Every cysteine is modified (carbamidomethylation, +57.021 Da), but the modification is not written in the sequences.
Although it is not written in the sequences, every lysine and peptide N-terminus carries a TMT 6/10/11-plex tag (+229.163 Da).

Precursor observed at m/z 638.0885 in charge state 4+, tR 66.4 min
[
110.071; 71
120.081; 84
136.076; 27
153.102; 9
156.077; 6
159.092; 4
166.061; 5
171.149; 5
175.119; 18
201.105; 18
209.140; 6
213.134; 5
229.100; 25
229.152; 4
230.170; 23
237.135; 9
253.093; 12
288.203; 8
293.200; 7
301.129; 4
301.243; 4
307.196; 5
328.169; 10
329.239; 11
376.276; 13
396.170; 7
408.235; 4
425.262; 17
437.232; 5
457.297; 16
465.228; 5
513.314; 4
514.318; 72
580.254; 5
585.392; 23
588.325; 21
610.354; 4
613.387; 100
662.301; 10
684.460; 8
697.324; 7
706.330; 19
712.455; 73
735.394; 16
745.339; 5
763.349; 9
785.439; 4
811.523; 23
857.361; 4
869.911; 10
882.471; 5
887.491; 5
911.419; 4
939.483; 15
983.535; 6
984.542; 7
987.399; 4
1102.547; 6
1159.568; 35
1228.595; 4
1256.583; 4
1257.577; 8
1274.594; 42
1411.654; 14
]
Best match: VQGVVVPMVHN(deam)GYGFFYHIR
Posterior probability: 0.99
Mods: deamidation on N11
Precursor mass error: -0.1 ppm
Matched intensity: 85%
Cleavages seen: 16 of 19
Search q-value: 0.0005
Protein match: Peroxisomal carnitine O-octanoyltransferase (Crot, Q9DC50)
Assignments:
[
110.071; 71 [H immonium]
120.081; 84 [F immonium]
136.076; 27 [Y immonium]
153.102; 9 [n/a]
156.077; 6 [n/a]
159.092; 4 [n/a]
166.061; 5 [n/a]
171.149; 5 [n/a]
175.119; 18 [y1]
201.105; 18 [internal PM-CO]
209.140; 6 [internal VH-CO]
213.134; 5 [y3++]
229.100; 25 [internal PM]
229.152; 4 [n/a]
230.170; 23 [intact tag]
237.135; 9 [internal VH]
253.093; 12 [internal HN(deam)]
288.203; 8 [y2]
293.200; 7 [n/a]
301.129; 4 [internal YH]
301.243; 4 [a1]
307.196; 5 [n/a]
328.169; 10 [internal VPM]
329.239; 11 [b1]
376.276; 13 [n/a]
396.170; 7 [n/a]
408.235; 4 [y3-NH3]
425.262; 17 [y3]
437.232; 5 [n/a]
457.297; 16 [b2]
465.228; 5 [internal PMVH]
513.314; 4 [n/a]
514.318; 72 [b3]
580.254; 5 [internal PMVHN(deam)]
585.392; 23 [a4]
588.325; 21 [y4]
610.354; 4 [n/a]
613.387; 100 [b4]
662.301; 10 [n/a]
684.460; 8 [a5]
697.324; 7 [n/a]
706.330; 19 [y11++]
712.455; 73 [b5]
735.394; 16 [y5]
745.339; 5 [n/a]
763.349; 9 [n/a]
785.439; 4 [n/a]
811.523; 23 [b6]
857.361; 4 [n/a]
869.911; 10 [y14++]
882.471; 5 [n/a]
887.491; 5 [n/a]
911.419; 4 [n/a]
939.483; 15 [y7]
983.535; 6 [n/a]
984.542; 7 [n/a]
987.399; 4 [n/a]
1102.547; 6 [y8]
1159.568; 35 [y9]
1228.595; 4 [n/a]
1256.583; 4 [n/a]
1257.577; 8 [y10-NH3]
1274.594; 42 [y10]
1411.654; 14 [y11]
]

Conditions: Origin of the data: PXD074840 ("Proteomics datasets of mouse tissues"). Sample from Mus musculus. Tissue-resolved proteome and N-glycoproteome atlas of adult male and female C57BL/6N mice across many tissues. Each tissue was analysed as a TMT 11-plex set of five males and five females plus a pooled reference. Sample details: strain: C57BL/6N; sex: male and female mixed in TMT set. The enzyme used for digestion was trypsin. How were the spectra acquired? On Orbitrap Exploris 240, using HCD.